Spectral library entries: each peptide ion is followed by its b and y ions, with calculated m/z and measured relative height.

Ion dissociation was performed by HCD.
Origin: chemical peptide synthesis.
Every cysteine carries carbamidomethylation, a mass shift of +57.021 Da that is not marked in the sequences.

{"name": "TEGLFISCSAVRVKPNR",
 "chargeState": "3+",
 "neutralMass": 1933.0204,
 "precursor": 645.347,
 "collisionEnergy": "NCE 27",
 "peakList": [
  {"mass": 175.119, "intensity": 10.0, "ion": "y1"},
  {"mass": 231.098, "intensity": 23.0, "ion": "b2"},
  {"mass": 288.119, "intensity": 21.0, "ion": "b3"},
  {"mass": 401.203, "intensity": 6.0, "ion": "b4"},
  {"mass": 513.812, "intensity": 3.0, "ion": "y9^2"},
  {"mass": 548.271, "intensity": 4.0, "ion": "b5"},
  {"mass": 593.827, "intensity": 5.0, "ion": "y10^2"},
  {"mass": 637.343, "intensity": 50.0, "ion": "y11^2"},
  {"mass": 693.885, "intensity": 60.0, "ion": "y12^2"},
  {"mass": 767.420, "intensity": 100.0, "ion": "y13^2"},
  {"mass": 823.962, "intensity": 12.0, "ion": "y14^2"},
  {"mass": 852.472, "intensity": 87.0, "ion": "y15^2"},
  {"mass": 916.994, "intensity": 5.0, "ion": "y16^2"}
]}

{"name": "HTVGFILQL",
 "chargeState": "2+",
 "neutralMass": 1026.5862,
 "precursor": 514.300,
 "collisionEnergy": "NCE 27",
 "peakList": [
  {"mass": 132.102, "intensity": 13.0, "ion": "y1"},
  {"mass": 239.114, "intensity": 4.0, "ion": "b2"},
  {"mass": 260.160, "intensity": 18.0, "ion": "y2"},
  {"mass": 328.182, "intensity": 5.0, "ion": "b6^2"},
  {"mass": 338.182, "intensity": 2.0, "ion": "b3"},
  {"mass": 373.245, "intensity": 5.0, "ion": "y3"},
  {"mass": 384.724, "intensity": 16.0, "ion": "b7^2"},
  {"mass": 395.204, "intensity": 2.0, "ion": "b4"},
  {"mass": 542.272, "intensity": 27.0, "ion": "b5"},
  {"mass": 655.356, "intensity": 100.0, "ion": "b6"},
  {"mass": 768.440, "intensity": 48.0, "ion": "b7"},
  {"mass": 896.499, "intensity": 11.0, "ion": "b8"}
]}

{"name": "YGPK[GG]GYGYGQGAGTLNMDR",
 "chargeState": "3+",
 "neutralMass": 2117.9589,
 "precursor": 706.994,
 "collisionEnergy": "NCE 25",
 "peakList": [
  {"mass": 175.119, "intensity": 7.0, "ion": "y1"},
  {"mass": 221.092, "intensity": 9.0, "ion": "b2"},
  {"mass": 421.186, "intensity": 9.0, "ion": "y3"},
  {"mass": 467.724, "intensity": 7.0, "ion": "y9^2"},
  {"mass": 500.730, "intensity": 6.0, "ion": "b8^2"},
  {"mass": 529.241, "intensity": 8.0, "ion": "b9^2"},
  {"mass": 535.229, "intensity": 29.0, "ion": "y4"},
  {"mass": 560.283, "intensity": 20.0, "ion": "b4"},
  {"mass": 617.304, "intensity": 14.0, "ion": "b5"},
  {"mass": 621.781, "intensity": 8.0, "ion": "b11^2"},
  {"mass": 648.313, "intensity": 39.0, "ion": "y5"},
  {"mass": 657.299, "intensity": 11.0, "ion": "b12^2"},
  {"mass": 749.361, "intensity": 21.0, "ion": "y6"},
  {"mass": 780.367, "intensity": 25.0, "ion": "b6"},
  {"mass": 806.383, "intensity": 100.0, "ion": "y7"},
  {"mass": 837.389, "intensity": 29.0, "ion": "b7"},
  {"mass": 877.420, "intensity": 25.0, "ion": "y8"},
  {"mass": 934.441, "intensity": 86.0, "ion": "y9"},
  {"mass": 978.455, "intensity": 7.0, "ion": "y18^2"},
  {"mass": 1000.452, "intensity": 31.0, "ion": "b8"},
  {"mass": 1057.474, "intensity": 17.0, "ion": "b9"},
  {"mass": 1119.521, "intensity": 9.0, "ion": "y11"},
  {"mass": 1185.532, "intensity": 12.0, "ion": "b10"}
]}

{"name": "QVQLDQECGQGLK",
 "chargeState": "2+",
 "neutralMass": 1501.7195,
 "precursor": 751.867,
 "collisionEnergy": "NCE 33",
 "peakList": [
  {"mass": 147.113, "intensity": 22.4, "ion": "y1"},
  {"mass": 228.134, "intensity": 45.9, "ion": "b2"},
  {"mass": 260.197, "intensity": 7.1, "ion": "y2"},
  {"mass": 317.218, "intensity": 34.1, "ion": "y3"},
  {"mass": 356.193, "intensity": 30.6, "ion": "b3"},
  {"mass": 445.277, "intensity": 8.2, "ion": "y4"},
  {"mass": 460.219, "intensity": 2.4, "ion": "y8^2"},
  {"mass": 469.277, "intensity": 2.4, "ion": "b4"},
  {"mass": 502.298, "intensity": 35.3, "ion": "y5"},
  {"mass": 574.274, "intensity": 2.4, "ion": "y10^2"},
  {"mass": 584.304, "intensity": 2.4, "ion": "b5"},
  {"mass": 638.304, "intensity": 1.2, "ion": "y11^2"},
  {"mass": 662.329, "intensity": 52.9, "ion": "y6"},
  {"mass": 791.372, "intensity": 38.8, "ion": "y7"},
  {"mass": 919.430, "intensity": 42.4, "ion": "y8"},
  {"mass": 1001.436, "intensity": 2.4, "ion": "b8"},
  {"mass": 1034.457, "intensity": 100.0, "ion": "y9"},
  {"mass": 1147.541, "intensity": 67.0, "ion": "y10"},
  {"mass": 1275.600, "intensity": 44.7, "ion": "y11"},
  {"mass": 1374.668, "intensity": 4.7, "ion": "y12"}
]}

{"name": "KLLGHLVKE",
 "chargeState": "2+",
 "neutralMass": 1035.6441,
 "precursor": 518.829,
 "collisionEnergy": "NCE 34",
 "peakList": [
  {"mass": 148.060, "intensity": 45.5, "ion": "y1"},
  {"mass": 242.186, "intensity": 18.2, "ion": "b2"},
  {"mass": 275.179, "intensity": 6.1, "ion": "b5^2"},
  {"mass": 276.155, "intensity": 100.0, "ion": "y2"},
  {"mass": 331.721, "intensity": 12.1, "ion": "b6^2"},
  {"mass": 355.270, "intensity": 12.1, "ion": "b3"},
  {"mass": 375.224, "intensity": 18.2, "ion": "y3"},
  {"mass": 381.255, "intensity": 6.1, "ion": "b7^2"},
  {"mass": 398.240, "intensity": 6.1, "ion": "y7^2"},
  {"mass": 412.292, "intensity": 3.0, "ion": "b4"},
  {"mass": 445.303, "intensity": 15.1, "ion": "b8^2"},
  {"mass": 488.308, "intensity": 9.1, "ion": "y4"},
  {"mass": 549.351, "intensity": 21.2, "ion": "b5"},
  {"mass": 625.367, "intensity": 6.1, "ion": "y5"},
  {"mass": 662.435, "intensity": 21.2, "ion": "b6"},
  {"mass": 682.388, "intensity": 18.2, "ion": "y6"},
  {"mass": 761.503, "intensity": 42.4, "ion": "b7"},
  {"mass": 795.472, "intensity": 36.4, "ion": "y7"},
  {"mass": 908.556, "intensity": 18.2, "ion": "y8"}
]}

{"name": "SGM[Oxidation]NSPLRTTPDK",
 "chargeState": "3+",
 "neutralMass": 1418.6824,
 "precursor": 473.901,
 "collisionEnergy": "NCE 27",
 "peakList": [
  {"mass": 145.061, "intensity": 15.0, "ion": "b2"},
  {"mass": 147.113, "intensity": 12.0, "ion": "y1"},
  {"mass": 292.096, "intensity": 8.0, "ion": "b3"},
  {"mass": 359.193, "intensity": 17.0, "ion": "y3"},
  {"mass": 406.139, "intensity": 3.0, "ion": "b4"},
  {"mass": 415.740, "intensity": 1.0, "ion": "y7^2"},
  {"mass": 464.267, "intensity": 34.0, "ion": "y8^2"},
  {"mass": 493.171, "intensity": 2.0, "ion": "b5"},
  {"mass": 507.783, "intensity": 37.0, "ion": "y9^2"},
  {"mass": 561.288, "intensity": 3.0, "ion": "y5"},
  {"mass": 564.804, "intensity": 100.0, "ion": "y10^2"},
  {"mass": 638.322, "intensity": 54.0, "ion": "y11^2"},
  {"mass": 666.832, "intensity": 37.0, "ion": "y12^2"},
  {"mass": 927.526, "intensity": 7.0, "ion": "y8"}
]}